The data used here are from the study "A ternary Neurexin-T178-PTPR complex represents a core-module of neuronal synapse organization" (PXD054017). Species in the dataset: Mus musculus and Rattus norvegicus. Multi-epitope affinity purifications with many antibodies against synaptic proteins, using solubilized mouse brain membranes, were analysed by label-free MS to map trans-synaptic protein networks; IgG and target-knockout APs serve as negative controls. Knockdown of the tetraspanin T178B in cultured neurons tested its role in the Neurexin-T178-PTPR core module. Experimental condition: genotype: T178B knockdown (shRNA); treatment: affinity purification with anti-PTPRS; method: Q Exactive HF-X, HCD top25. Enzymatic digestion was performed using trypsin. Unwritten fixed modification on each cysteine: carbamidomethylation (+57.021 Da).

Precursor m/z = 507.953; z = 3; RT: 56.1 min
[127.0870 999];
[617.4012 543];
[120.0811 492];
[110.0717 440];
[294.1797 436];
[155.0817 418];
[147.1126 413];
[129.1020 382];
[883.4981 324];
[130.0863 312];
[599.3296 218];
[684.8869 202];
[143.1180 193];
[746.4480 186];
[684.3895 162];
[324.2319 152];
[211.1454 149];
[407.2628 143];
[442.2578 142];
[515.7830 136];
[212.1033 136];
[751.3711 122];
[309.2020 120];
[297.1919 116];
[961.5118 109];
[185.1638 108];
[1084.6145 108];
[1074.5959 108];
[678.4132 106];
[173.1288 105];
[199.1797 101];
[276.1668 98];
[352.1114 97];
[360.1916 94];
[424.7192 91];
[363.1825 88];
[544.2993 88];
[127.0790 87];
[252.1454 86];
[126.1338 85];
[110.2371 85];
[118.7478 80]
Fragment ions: {"147.1126": "y1", "294.1797": "y2", "407.2628": "y3", "617.4012": "y5", "309.2020": "y5^2", "746.4480": "y6", "883.4981": "y7", "442.2578": "y7^2", "599.3296": "y10^2", "684.3895": "y12^2", "155.0817": "b2", "212.1033": "b3", "129.1020": "y1-18", "130.0863": "y1-17", "127.0870": "a2", "211.1454": "internal PL", "110.0717": "immonium H", "120.0811": "immonium F", "684.8869": "y12^2 iso1"}
Proposed sequence: GPGLNSIHEPLLFK
Est. probability: 0.99
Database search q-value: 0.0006